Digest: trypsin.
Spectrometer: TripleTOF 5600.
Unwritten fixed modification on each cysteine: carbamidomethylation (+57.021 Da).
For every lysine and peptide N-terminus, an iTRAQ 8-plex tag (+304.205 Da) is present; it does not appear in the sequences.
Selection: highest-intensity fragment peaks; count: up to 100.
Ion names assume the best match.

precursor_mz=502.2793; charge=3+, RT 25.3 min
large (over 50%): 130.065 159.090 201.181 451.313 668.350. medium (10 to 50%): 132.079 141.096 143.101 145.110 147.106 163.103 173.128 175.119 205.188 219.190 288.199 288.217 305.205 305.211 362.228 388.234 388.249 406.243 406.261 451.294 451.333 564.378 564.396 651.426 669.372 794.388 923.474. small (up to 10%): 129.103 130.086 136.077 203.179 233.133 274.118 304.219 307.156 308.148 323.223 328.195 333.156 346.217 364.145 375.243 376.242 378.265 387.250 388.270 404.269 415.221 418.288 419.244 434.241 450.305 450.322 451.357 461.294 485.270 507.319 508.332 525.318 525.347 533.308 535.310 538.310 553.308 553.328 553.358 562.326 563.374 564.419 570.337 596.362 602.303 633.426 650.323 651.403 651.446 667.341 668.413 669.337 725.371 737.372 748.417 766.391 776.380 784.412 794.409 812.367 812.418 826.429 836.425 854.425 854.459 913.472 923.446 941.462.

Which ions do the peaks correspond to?
y(1) +K 451.313
y(2) +L 564.396
y(3) +S 651.426
b(1) +T 406.261
b(2) +F 553.328
b(3) +D 668.350
b(4) +W 854.425
b(5) +S 941.462
y(3)-H2O 633.426
b(2)-H2O 535.310
b(4)-H2O 836.425
b(5)-H2O 923.446
a(1) 378.265
a(4) 826.429
W immonium 159.090
whole tag 305.211

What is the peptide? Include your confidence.
TFDWSLK
Estimated confidence: firm, 99%

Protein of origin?
glycerol-1-phosphatase (Ahy_B01g055084, A0A445AV48), residues 115 to 121 (other genes whose proteins hold it: 2).

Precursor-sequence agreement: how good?
Calculated m/z 502.2922 implies an error of -25.6 ppm.